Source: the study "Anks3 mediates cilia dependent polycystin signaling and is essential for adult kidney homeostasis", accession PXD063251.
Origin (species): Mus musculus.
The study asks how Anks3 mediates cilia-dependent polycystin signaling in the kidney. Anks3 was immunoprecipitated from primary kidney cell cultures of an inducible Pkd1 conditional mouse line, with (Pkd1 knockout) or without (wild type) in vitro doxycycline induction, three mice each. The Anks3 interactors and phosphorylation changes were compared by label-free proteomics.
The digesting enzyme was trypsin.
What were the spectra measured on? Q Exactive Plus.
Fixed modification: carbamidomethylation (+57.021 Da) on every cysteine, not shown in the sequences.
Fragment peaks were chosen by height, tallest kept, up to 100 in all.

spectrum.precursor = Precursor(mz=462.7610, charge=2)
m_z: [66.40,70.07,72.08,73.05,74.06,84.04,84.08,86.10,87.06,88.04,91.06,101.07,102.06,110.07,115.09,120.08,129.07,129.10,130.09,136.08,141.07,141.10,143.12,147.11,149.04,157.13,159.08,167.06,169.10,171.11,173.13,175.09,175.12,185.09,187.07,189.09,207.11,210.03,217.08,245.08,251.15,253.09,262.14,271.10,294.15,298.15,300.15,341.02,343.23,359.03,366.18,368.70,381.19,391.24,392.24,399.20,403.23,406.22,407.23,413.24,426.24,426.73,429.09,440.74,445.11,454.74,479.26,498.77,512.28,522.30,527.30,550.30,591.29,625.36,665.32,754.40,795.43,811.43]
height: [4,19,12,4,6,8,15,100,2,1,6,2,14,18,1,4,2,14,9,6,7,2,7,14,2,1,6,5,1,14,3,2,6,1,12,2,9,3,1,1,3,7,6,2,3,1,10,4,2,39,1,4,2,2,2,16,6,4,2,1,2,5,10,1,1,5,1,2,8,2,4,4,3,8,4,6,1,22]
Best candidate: LGELLHDK (99%)
Chemical formula: C41H69N11O13; Theoretical neutral mass: 923.5076 Da; Error: -0.2 ppm; Intensity explained: 60%; Bond coverage: 7 of 7; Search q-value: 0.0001; Protein: N-alpha-acetyltransferase 35, NatC auxiliary subunit (Naa35, Q6PHQ8); Observed mass: 923.507 Da
What each peak is:
84.04 → immonium E-H2O
84.08 → immonium K-NH3
86.10 → immonium L/I
88.04 → immonium D
102.06 → immonium E
110.07 → immonium H
129.10 → y1-H2O
130.09 → y1-NH3
143.12 → a2
147.11 → y1
159.08 → internal GE-CO
171.11 → b2
187.07 → internal GE
251.15 → internal LH
253.09 → internal HD
262.14 → y2
300.15 → b3
366.18 → internal LHD
368.70 → y6-H2O++
381.19 → y3-H2O
399.20 → y3
406.22 → y7++
413.24 → b4
479.26 → internal LLHD
512.28 → y4
625.36 → y5
754.40 → y6
811.43 → y7